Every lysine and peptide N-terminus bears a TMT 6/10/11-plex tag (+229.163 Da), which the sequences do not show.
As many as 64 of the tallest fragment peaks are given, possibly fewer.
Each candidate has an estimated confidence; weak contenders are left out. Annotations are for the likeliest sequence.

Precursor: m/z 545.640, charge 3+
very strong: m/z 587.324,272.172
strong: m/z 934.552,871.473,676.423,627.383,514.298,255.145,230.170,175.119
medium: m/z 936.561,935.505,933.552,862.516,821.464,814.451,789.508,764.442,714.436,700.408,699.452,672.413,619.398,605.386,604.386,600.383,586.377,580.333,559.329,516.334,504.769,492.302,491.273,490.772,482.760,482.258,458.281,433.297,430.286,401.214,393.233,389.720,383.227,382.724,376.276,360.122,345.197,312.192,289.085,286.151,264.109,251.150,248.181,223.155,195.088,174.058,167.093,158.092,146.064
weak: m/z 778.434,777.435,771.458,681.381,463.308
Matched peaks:
y1	175.119
y2	272.172
y3	401.214
y4	514.298
y5	627.383
y6	764.442
y6²⁺	382.724
y7	821.464
y8	935.505
b1	345.197
b2	458.281
b3	587.324
b4	700.408
b5	814.451
b6	871.473
b7²⁺	504.769
y1-NH3	158.092
y2-NH3	255.145
a2	430.286
a3	559.329
a4	672.413
int. GH-CO	167.093
int. GH	195.088
int. HL-CO	223.155
int. HL	251.150
cleaved tag	230.170
Match: DIEINGHLIEPR
ID confidence: 0.99
Mods: only the fixed ones
Molecular formula: C69[13C]4H120N19[15N]O22
Monoisotopic mass: 1633.8991 Da
Intensity explained: 57%
Bonds covered: 11 of 11
Protein's organism: Drosophila melanogaster
Residues whose order the peaks leave open: none
Probable co-eluting peptide: YVIALQR, 2+, precursor 546.34. Ions: b2 492.302, y5 600.383, b3 605.386, b4 676.423, y6 699.452, b5 789.508

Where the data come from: The specimen is from Drosophila melanogaster. Recorded for this sample: run type: fraction series; strain: w1118; material: thorax (skeletal muscle), male; mixed conditions: age 1 week and 8 weeks; fraction: 8. Proteins were subjected to digestion with trypsin. These are HCD spectra acquired on Orbitrap Fusion.